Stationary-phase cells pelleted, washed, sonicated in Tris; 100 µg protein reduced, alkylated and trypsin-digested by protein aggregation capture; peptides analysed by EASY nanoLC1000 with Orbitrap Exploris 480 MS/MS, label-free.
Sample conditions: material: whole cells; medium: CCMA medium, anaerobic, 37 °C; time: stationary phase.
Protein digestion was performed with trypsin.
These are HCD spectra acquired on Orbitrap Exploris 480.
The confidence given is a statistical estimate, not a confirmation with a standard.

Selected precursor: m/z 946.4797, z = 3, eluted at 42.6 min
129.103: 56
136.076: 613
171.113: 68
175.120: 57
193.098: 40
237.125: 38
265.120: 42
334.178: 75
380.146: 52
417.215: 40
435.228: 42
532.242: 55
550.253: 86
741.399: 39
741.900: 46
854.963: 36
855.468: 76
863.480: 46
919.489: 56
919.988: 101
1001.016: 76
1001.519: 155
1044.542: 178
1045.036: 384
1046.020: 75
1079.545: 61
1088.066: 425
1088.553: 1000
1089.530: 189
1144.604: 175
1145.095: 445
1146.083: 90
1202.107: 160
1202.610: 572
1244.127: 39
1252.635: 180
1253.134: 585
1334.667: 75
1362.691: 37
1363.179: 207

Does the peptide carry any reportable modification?
No, none to report.

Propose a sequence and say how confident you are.
LGYTDLSSYEQVRESFVNQVAYLR, 0.99

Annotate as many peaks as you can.
immonium Y 136.076
y18++ 1088.066
y17++ M+1 1045.036
y21++ 1252.635
y17++ 1044.542
y19++ 1144.604
y20++ 1202.107
y16++ M+1 1001.519
y15++ M+1 919.988
b5 550.253
y16++ 1001.016
b3 334.178
b2 171.113
y18-NH3++ 1079.545
y1 175.120
y15++ 919.489
b5-H2O 532.242
YTD internal 380.146
y12++ M+1 741.900
y7 863.480
b4 435.228
b4-H2O 417.215
y12++ 741.399
y21-NH3++ 1244.127
y23++ 1362.691
y14++ 854.963

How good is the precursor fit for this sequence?
The theoretical value, m/z 946.4750, yields a relative error of +5.0 ppm.

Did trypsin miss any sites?
It contains 1, located after R13.

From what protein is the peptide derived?
Glutamate synthase domain-containing protein (DVU_0671, Q72EA7, Nitratidesulfovibrio vulgaris), residues 278 to 301.